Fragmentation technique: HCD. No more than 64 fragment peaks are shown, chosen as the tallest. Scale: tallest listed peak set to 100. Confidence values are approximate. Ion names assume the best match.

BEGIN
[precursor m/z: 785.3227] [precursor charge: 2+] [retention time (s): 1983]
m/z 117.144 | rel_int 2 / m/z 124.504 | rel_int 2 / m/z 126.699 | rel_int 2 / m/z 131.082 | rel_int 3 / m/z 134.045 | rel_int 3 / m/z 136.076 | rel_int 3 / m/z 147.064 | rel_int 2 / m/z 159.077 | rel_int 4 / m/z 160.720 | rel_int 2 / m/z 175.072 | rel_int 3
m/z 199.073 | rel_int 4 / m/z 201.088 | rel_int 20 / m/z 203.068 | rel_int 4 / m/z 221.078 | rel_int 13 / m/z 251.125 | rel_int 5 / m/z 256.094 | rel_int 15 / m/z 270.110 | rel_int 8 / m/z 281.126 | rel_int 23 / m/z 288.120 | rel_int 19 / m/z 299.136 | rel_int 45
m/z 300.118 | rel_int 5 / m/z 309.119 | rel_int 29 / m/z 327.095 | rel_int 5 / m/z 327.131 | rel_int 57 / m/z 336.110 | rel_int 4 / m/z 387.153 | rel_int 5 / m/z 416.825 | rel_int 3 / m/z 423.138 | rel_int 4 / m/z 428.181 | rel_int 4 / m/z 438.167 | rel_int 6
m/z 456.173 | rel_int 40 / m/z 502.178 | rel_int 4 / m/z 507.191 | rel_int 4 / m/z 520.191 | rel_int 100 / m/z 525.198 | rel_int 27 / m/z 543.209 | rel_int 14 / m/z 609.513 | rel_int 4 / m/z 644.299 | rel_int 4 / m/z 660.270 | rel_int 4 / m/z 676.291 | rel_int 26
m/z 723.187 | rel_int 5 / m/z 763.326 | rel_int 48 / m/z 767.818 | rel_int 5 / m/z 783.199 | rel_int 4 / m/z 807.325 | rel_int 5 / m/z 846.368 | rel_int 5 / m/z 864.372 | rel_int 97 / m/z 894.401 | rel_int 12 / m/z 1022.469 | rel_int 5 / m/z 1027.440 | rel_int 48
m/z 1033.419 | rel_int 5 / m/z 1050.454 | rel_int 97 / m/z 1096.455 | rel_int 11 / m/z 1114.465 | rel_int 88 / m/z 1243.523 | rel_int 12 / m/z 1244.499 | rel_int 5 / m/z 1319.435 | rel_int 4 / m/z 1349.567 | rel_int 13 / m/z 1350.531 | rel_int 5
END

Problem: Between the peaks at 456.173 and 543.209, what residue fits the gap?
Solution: The step is 87.036; serine (S) has residue mass 87.032 and matches it.

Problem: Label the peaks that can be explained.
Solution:
m/z 520.191: y(5)
m/z 1050.454: b(10)
m/z 864.372: y(8)
m/z 1114.465: y(10)
m/z 327.131: b(4)
m/z 1027.440: y(9)
m/z 763.326: y(7)
m/z 299.136: a(4)
m/z 456.173: b(5)
m/z 309.119: b(4)-H2O
m/z 525.198: b(6)-H2O
m/z 676.291: y(6)
m/z 201.088: int(AE)
m/z 288.120: int(SAE)
m/z 256.094: b(3)
m/z 543.209: b(6)
m/z 221.078: y(2)
m/z 1349.567: b(13)
m/z 1243.523: y(11)
m/z 1096.455: y(10)-H2O
m/z 270.110: int(SAE-H2O)
m/z 438.167: b(5)-H2O
m/z 387.153: int(PSDS)
m/z 1033.419: b(10)-NH3
m/z 846.368: y(8)-H2O
m/z 807.325: b(8)
m/z 300.118: int(PSD)
m/z 159.077: int(SA)
m/z 336.110: y(3)
m/z 203.068: y(2)-H2O
m/z 423.138: y(4)
m/z 428.181: a(5)
m/z 502.178: y(5)-H2O
m/z 136.076: Imm-Y
m/z 131.082: int(SA-CO)
m/z 134.045: y(1)

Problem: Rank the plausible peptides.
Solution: [Gln->pyro-Glu]-QGSAESYTSRPSDSD
Assignment confidence: high, 99%
Other contenders: -

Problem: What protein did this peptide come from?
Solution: Voltage-dependent L-type calcium channel subunit beta-1 (CACNB1, Q02641), residues 57 to 71.

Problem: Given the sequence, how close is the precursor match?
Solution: Against the calculated m/z of 785.3186, the error is +5.2 ppm.